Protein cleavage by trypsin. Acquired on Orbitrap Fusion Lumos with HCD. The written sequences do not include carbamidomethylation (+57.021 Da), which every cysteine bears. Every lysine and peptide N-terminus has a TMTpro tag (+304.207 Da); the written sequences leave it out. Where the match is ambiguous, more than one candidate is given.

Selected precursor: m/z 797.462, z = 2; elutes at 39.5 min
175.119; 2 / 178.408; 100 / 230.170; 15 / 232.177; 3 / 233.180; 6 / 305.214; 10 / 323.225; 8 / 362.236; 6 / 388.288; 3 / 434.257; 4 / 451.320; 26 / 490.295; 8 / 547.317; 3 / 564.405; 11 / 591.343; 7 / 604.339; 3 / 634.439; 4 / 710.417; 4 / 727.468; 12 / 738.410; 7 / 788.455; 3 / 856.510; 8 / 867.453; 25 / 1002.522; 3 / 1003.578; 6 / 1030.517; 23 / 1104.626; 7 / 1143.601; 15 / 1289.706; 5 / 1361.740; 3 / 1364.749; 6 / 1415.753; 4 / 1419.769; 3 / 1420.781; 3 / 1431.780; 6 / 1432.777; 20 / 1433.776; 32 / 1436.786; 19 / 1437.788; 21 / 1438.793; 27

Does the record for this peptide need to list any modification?
None.

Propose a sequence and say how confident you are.
1) GQTFEYLK (confidence 0.99)

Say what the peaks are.
451.320 y1, 564.405 y2, 727.468 y3, 856.510 y4, 1003.578 y5, 1104.626 y6, 362.236 b1, 490.295 b2, 591.343 b3, 738.410 b4, 867.453 b5, 1030.517 b6, 1143.601 b7, 710.417 a4, 1002.522 a6, 788.455 precursor-H2O^2, 305.214 intact tag

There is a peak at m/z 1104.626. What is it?
Ion: y6. m/z: 1104.626. Corresponds to the last 6 residues (TFEYLK), charge 1+.

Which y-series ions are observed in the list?
y1, y2, y3, y4, y5 and y6.

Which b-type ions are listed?
b1, b2, b3, b4, b5, b6 and b7.

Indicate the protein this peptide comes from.
VIP36-like protein (LMAN2L, Q9H0V9), residues 45 to 52.